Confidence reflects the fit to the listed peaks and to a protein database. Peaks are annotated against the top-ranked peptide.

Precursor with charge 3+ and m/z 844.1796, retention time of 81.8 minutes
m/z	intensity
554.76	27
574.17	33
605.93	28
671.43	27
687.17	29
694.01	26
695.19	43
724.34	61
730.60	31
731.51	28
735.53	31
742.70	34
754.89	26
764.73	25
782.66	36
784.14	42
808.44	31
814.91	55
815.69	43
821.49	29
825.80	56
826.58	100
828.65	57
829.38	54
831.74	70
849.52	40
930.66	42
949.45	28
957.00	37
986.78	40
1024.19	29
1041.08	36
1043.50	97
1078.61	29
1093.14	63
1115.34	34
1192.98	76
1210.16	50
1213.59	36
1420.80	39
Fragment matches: 687.17: y13^2+ | 694.01: b14^2+ | 730.60: y7 | 754.89: y22^3+ | 764.73: y15^2+ | 930.66: y9 | 986.78: b20^2+ | 1043.50: y10 or b21^2+ | 1093.14: b22^2+ | 1192.98: b24^2+
First choice: IGVKPIIIPAGVEVTIAEGNLVTVK - fairly high, 90%
Modified residues: none | Molecular formula: C117H204N28O33 | Calculated mass: 2529.5146 Da | Precursor mass error: +1.0 ppm | Matched intensity: 27% | Bond coverage: 9 of 24 | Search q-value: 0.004 | From protein: Large ribosomal subunit protein uL6 (rplF, Q18CH5) | Order not fixed by the main ion series: I1-V3, K4-A10, G11-V12, E13-V14, T15-I16, A17-E18, G19-N20, L21-V22, T23-V24

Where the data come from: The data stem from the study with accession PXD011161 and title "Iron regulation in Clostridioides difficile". The sample analysed here came from Clostridioides difficile 050-P50-2011. The protein sample was treated with trypsin for digestion. Precursors were fragmented using CID; instrument: LTQ Orbitrap Elite. Fragment masses are of low resolution, good to about 0.5 m/z.